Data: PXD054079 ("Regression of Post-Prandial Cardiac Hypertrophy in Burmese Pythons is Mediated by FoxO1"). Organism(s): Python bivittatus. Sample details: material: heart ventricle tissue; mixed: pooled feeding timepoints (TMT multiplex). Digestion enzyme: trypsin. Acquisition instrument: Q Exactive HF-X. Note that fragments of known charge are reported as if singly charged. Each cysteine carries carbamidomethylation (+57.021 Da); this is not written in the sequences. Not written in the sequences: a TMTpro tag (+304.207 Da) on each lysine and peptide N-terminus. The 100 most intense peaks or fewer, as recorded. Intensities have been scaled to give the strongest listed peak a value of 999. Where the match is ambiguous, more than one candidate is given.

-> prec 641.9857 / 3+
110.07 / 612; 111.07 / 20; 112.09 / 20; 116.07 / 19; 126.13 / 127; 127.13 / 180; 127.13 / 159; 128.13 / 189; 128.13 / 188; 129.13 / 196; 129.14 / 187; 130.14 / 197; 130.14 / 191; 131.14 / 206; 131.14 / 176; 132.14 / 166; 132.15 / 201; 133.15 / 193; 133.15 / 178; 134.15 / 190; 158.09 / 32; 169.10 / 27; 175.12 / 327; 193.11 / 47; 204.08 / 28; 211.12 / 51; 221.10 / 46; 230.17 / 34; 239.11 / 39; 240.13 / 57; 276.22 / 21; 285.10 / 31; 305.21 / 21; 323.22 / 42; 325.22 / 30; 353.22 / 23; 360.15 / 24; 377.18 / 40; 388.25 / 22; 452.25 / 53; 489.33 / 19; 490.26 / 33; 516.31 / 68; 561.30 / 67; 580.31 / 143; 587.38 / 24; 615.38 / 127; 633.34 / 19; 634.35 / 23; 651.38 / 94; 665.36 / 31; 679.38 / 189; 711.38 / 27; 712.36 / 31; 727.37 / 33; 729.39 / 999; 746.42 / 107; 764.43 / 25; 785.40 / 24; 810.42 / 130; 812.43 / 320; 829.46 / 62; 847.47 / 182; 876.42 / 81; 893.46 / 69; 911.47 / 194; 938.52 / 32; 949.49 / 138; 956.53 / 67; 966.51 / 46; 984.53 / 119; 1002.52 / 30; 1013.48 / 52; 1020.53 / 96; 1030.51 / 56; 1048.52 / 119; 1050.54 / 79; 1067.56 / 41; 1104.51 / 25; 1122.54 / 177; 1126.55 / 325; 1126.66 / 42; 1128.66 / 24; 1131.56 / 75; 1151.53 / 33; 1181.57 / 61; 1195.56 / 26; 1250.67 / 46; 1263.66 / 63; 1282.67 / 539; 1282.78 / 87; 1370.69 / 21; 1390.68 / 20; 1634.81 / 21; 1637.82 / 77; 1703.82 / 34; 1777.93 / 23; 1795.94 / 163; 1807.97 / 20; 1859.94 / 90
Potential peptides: {"M[+15.9949]QVMTHM[+15.9949]PAAISDR": 0.99}
Mods: oxidation on M1 and oxidation on M7
Elemental formula: C73[13C]7H135N21[15N]2O25S3
Calculated monoisotopic mass: 1922.9337 Da
Error: +0.8 ppm
Bond coverage: 12 of 13
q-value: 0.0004
Neutral mass: 1922.935 Da
Residues whose order the peaks leave open: P8-A9
Assigned peaks: H immonium (110.07); H immonium M+1 (111.07); R-NH3 immonium (112.09); reporter ion (126.13); reporter ion (127.13); reporter ion (127.13); reporter ion (128.13); reporter ion (128.13); reporter ion (129.13); reporter ion (129.14); reporter ion (130.14); reporter ion (130.14); reporter ion (131.14); reporter ion (131.14); reporter ion (132.14); reporter ion (132.15); reporter ion (133.15); reporter ion (133.15); reporter ion (134.15); y(1)-NH3 (158.09); internal PA (169.10); y(1) (175.12); internal TH-CO (211.12); internal TH-H2O (221.10); internal TH (239.11); internal PAA (240.13); internal HM[+15.9949] (285.10); tag ion (305.21); internal PAAI (353.22); y(3)-NH3 (360.15); y(3) (377.18); b(1) (452.25); y(4) (490.26); b(2)-CH4SO (516.31); y(5) (561.30); b(2) (580.31); b(3)-CH4SO (615.38); a(3) (651.38); b(3) (679.38); y(7)-H2O (711.38); y(7)-NH3 (712.36); y(7) (729.39); b(4)-CH4SO (746.42); b(4) (810.42); y(8)-CH4SO (812.43); b(5)-CH4SO (847.47); y(8) (876.42); b(5)-H2O (893.46); b(5) (911.47); y(9)-CH4SO (949.49); b(6)-CH4SO (984.53); y(9) (1013.48); a(6) (1020.53); b(6)-H2O (1030.51); b(6) (1048.52); y(10)-CH4SO (1050.54); b(7)-CH4SO (1131.56); y(11)-CH4SO (1181.57); b(7) (1195.56); b(10)-CH4SO (1370.69); b(12) (1634.81)